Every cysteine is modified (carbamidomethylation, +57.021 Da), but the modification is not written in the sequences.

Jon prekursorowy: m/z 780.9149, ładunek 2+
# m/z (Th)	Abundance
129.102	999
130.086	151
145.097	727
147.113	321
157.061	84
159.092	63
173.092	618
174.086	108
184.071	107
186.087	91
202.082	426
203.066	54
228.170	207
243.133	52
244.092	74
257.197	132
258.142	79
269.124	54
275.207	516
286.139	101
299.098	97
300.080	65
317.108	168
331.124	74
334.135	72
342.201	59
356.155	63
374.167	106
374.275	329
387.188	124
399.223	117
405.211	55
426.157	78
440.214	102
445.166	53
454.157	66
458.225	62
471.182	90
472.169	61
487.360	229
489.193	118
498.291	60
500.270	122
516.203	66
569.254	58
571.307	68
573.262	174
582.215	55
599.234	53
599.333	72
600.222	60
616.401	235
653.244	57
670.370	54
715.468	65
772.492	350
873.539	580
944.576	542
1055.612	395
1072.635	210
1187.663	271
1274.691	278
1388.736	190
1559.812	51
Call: TANSDQATGVEIVKK
Posterior probability: 0.99
Elemental formula: C65H113N19O25
Calculated mass: 1559.8155 Da
Mass error: -0.2 ppm
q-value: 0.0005
Protein match: Heat shock protein 60 (Hsp60, A0A2H1WYZ7)
Location: 454-468
Protein's organism: Spodoptera frugiperda
Measured neutral mass: 1559.815 Da
Peak labels: 129.10 -> y1-H2O; 130.09 -> y1-NH3; 145.10 -> a2; 147.11 -> y1; 173.09 -> b2; 174.09 -> internal NS-CO; 184.07 -> internal NS-H2O; 186.09 -> internal AN; 202.08 -> internal NS; 203.07 -> internal SD; 228.17 -> internal VK; 243.13 -> internal EI; 244.09 -> internal DQ; 257.20 -> y2-H2O; 258.14 -> internal TGV; 269.12 -> b3-H2O; 275.21 -> y2; 286.14 -> internal GVE; 299.10 -> internal NSD-H2O; 317.11 -> internal NSD; 331.12 -> internal SDQ; 342.20 -> internal VEI; 356.16 -> b4-H2O; 374.17 -> b4; 374.28 -> y3; 387.19 -> internal TGVE; 399.22 -> internal GVEI; 445.17 -> internal NSDQ; 471.18 -> b5-H2O; 472.17 -> b5-NH3; 487.36 -> y4; 489.19 -> b5; 600.22 -> b6-NH3; 616.40 -> y5; 715.47 -> y6; 772.49 -> y7; 873.54 -> y8; 944.58 -> y9; 1055.61 -> y10-NH3; 1072.64 -> y10; 1187.66 -> y11; 1274.69 -> y12; 1388.74 -> y13

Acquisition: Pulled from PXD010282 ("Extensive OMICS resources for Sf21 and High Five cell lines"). Species listed for the study: Spodoptera frugiperda and Trichoplusia ni. The sample: strain: Sf21; material: cells; extract: tryptic peptides, high pH reversed-phase prefractionated; method: MaxQuant Andromeda peak list, HCD FTMS. Proteins were proteolysed with trypsin. These are deconvoluted peaks, so an ion of higher charge, the precursor included, can appear at its 1+ m/z.